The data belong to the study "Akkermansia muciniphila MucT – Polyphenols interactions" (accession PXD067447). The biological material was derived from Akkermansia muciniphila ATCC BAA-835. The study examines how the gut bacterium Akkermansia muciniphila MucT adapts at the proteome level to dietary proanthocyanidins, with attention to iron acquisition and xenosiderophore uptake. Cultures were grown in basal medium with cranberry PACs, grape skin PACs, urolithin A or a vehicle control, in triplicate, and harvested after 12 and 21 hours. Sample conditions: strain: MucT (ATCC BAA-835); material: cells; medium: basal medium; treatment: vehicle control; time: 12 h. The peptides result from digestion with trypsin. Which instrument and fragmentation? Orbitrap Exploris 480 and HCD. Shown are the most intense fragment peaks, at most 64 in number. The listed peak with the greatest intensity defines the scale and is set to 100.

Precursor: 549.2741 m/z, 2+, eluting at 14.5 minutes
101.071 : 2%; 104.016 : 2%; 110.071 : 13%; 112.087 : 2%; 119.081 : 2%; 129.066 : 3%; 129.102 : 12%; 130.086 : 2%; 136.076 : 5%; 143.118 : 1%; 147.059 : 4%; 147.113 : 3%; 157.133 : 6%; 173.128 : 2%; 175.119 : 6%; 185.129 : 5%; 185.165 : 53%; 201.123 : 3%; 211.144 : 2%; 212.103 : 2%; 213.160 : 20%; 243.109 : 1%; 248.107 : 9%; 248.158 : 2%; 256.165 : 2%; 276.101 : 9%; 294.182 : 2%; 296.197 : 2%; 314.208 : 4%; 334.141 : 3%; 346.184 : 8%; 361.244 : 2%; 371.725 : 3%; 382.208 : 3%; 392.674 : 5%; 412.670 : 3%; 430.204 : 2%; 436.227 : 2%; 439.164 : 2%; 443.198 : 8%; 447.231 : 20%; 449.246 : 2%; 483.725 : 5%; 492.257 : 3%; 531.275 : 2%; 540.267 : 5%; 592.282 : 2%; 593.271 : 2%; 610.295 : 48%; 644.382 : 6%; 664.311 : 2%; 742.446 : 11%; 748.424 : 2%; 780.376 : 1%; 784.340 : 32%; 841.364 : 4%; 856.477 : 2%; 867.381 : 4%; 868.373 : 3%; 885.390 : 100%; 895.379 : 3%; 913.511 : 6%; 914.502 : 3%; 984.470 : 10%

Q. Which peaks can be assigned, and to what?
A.
175.119 y1 +R
346.184 y3 +GN
447.231 y4 +T
610.295 y5 +Y
784.340 y6 +C(+71.04)
392.674 y6^2+
885.390 y7 +T
443.198 y7^2+
213.160 b2 +LV
314.208 b3 +T
430.204 y4-NH3
592.282 y5-H2O
593.271 y5-NH3
867.381 y7-H2O
483.725 y8-H2O^2+
296.197 b3-H2O
185.165 a2
540.267 precursor-H2O^2+
173.128 internal VT-CO
201.123 internal VT
248.107 internal TC(+71.04)-CO
276.101 internal TC(+71.04)
439.164 internal TC(+71.04)Y
112.087 imm R-NH3
136.076 imm Y

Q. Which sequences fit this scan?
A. LVTC(+71.04)YTGNR - fairly confident

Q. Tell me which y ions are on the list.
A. y1, y3, y4, y5, y6 and y7.